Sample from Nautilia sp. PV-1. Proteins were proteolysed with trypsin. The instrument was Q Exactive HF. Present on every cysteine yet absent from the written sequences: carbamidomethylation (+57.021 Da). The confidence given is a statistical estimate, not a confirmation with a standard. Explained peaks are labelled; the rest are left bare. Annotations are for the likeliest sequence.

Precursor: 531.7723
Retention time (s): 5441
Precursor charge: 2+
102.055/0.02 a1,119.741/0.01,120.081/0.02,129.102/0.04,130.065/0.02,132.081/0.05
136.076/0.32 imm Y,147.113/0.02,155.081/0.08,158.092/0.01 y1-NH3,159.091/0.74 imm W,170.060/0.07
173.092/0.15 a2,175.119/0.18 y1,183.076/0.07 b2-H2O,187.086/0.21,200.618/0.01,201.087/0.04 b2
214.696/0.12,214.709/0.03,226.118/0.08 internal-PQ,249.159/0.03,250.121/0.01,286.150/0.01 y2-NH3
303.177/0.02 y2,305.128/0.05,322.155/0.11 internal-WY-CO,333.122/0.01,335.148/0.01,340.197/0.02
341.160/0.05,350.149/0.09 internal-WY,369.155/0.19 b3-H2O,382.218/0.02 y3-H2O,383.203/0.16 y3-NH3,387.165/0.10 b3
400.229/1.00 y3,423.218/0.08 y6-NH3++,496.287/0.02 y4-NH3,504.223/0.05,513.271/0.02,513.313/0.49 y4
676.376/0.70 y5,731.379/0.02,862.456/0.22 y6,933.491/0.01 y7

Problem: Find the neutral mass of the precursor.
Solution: 1061.530 Da, which is the difference m/z − 1.00728 multiplied by 2.

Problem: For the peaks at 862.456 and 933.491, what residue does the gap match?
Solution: Gap: 71.035 | Match: alanine (A) | Residue mass: 71.037

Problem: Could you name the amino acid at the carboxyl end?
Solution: Arginine, R.

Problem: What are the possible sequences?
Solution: EAWYIPQR
ID confidence: 99%

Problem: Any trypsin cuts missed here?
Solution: Count: 0.